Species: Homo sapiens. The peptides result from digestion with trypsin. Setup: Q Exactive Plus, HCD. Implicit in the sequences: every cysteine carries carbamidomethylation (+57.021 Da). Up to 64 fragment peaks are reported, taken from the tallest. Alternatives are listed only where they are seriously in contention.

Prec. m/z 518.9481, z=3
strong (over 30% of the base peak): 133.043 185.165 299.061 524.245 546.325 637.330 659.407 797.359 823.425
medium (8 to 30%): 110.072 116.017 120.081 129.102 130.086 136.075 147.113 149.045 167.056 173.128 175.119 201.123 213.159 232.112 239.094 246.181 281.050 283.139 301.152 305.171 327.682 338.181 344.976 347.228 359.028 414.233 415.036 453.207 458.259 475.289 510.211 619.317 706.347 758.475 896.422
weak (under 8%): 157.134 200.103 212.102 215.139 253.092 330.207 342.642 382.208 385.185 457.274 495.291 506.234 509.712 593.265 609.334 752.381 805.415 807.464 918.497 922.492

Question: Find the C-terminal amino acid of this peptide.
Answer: Lysine, symbol K.

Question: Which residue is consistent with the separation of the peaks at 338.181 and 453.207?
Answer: Between the peaks lies a gap of 115.026, matching aspartate (D), for which the residue mass is 115.027.

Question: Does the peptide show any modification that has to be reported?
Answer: No modification to report.

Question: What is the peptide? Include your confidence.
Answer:
1. SLHDALCVLAQTVK (almost certain, 99%)

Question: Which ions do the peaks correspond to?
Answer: 110.07 -> imm. H, 129.10 -> y1-18, 130.09 -> y1-17, 133.04 -> imm. C(cam), 147.11 -> y1, 173.13 -> a2, 185.17 -> internal-VL-28, 200.10 -> internal-AQ, 201.12 -> b2, 213.16 -> internal-VL, 246.18 -> y2, 253.09 -> internal-HD, 283.14 -> internal-AQT-18, 301.15 -> internal-AQT, 330.21 -> y6^2, 338.18 -> b3, 347.23 -> y3, 414.23 -> internal-LAQT, 453.21 -> b4, 457.27 -> y4-18, 458.26 -> y4-17, 475.29 -> y4, 506.23 -> b5-18, 524.25 -> b5, 546.33 -> y5, 609.33 -> y11^2, 619.32 -> b6-18, 637.33 -> b6, 659.41 -> y6, 758.48 -> y7, 797.36 -> b7, 896.42 -> b8, 918.50 -> y8

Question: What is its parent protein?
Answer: T-complex protein 1 subunit beta (CCT2, P78371), residues 389 to 402.